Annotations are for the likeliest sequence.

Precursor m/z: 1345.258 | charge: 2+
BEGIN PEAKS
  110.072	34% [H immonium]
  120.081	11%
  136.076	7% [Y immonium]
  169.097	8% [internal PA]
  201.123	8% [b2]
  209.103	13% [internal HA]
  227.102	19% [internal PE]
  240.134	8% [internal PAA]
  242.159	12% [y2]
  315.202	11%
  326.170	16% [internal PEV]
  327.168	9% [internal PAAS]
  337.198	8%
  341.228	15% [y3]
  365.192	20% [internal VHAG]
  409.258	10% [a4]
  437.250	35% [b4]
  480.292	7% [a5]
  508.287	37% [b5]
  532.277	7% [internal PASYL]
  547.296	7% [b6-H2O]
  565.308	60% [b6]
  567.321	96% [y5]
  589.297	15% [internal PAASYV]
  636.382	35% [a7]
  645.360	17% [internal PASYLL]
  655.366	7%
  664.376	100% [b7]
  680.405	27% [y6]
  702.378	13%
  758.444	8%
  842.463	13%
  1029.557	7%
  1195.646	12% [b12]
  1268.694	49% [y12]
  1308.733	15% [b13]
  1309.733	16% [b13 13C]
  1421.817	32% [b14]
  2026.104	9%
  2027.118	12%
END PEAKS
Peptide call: SLVHAGVPASYLLIPAASYVLPEVSK[Label:13C(6)15N(2)], probability 99%
Chemical formula: C120[13C]6H201N27[15N]2O35
Calculated monoisotopic mass: 2688.4982 Da
Intensity explained: 88%
Bonds covered: 12 of 25
Protein: Translation initiation factor eIF2B subunit delta (EIF2B4, Q9UI10)
Position in protein: 375-400
Protein's organism: Homo sapiens
Observed mass: 2688.501 Da
Residues the ladder does not order: S1-L2, V3-H4, P8-L12, P15-V20, P22-E23, S25-K26

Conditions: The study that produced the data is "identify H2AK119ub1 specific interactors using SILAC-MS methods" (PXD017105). This sample is of Homo sapiens origin. Sample conditions: strain: HEK293T; material: nuclear extract pull-down; extract: mononucleosome pull-down, in-gel digest; bait: H2AK119ub1 mononucleosome and unmodified H2A mononucleosome mixed. Proteolysis was carried out with trypsin. Instrument: Q Exactive (fragmentation by HCD).